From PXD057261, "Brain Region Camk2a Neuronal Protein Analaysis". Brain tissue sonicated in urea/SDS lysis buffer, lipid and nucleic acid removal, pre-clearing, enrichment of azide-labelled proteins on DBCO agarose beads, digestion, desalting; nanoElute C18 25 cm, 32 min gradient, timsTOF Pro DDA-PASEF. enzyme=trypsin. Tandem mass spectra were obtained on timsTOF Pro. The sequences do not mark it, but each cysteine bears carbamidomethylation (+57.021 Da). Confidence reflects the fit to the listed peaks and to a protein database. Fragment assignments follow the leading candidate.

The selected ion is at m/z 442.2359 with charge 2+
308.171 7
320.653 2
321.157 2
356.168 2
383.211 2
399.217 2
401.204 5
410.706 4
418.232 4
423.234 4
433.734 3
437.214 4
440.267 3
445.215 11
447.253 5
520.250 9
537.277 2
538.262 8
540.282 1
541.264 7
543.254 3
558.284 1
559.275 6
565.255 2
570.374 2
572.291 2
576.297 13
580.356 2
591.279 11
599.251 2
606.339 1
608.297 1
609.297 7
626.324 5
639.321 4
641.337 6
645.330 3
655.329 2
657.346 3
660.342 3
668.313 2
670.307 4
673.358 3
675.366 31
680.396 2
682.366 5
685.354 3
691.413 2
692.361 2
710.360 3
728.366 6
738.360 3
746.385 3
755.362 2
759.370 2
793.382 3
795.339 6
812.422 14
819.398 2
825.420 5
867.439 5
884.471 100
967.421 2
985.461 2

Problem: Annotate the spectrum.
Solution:
y4	447.253
y5 +E	576.297
y6 +V	675.366
y7 +H	812.422
b3 +AHV	308.171
b4 +E	437.214
b5 +T	538.262
b6 +A	609.297
y5-H2O	558.284
y5-NH3	559.275
b5-H2O	520.250
int(VETA)	401.204

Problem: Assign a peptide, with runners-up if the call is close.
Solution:
- AHVETAQK 0.99
Likely interfering peptide: RSSNPPAR [z=2] - b4 445.215, b6 639.321, y6 641.337, b7 710.360, y7 728.366